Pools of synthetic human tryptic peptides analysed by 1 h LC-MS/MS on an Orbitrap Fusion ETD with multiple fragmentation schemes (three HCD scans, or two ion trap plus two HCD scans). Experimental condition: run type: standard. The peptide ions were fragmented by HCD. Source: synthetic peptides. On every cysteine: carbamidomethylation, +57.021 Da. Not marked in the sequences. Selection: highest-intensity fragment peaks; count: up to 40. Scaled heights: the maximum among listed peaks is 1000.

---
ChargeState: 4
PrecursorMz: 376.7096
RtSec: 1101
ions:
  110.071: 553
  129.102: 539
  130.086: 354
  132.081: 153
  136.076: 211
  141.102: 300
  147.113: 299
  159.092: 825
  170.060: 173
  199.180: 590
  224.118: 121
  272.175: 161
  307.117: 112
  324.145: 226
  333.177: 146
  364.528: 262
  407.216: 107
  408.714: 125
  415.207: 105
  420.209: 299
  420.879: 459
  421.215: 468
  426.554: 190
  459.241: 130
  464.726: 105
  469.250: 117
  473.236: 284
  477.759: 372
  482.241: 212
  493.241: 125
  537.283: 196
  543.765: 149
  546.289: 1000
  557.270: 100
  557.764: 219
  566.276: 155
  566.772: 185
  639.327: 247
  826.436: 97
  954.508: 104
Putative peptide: LIWHQRLHSGEK - near certain
Chemical formula: C68H106N22O17 | Precursor error: -0.9 ppm | Neutral mass: 1502.809 Da | Residues the ladder does not order: Q5-R6, G10-E11
Fragment assignments: 546.289: y9++; 159.092: imm(W); 199.180: a2; 110.071: imm(H); 129.102: y1-H2O; 477.759: y8++; 130.086: y1-NH3; 420.209: y4; 147.113: y1; 364.528: y9+++; 639.327: y10++; 324.145: int WH; 537.283: y9-H2O++; 426.554: y10+++; 333.177: y3; 224.118: y6+++; 469.250: y8-NH3++; 954.508: y8; 557.270: y5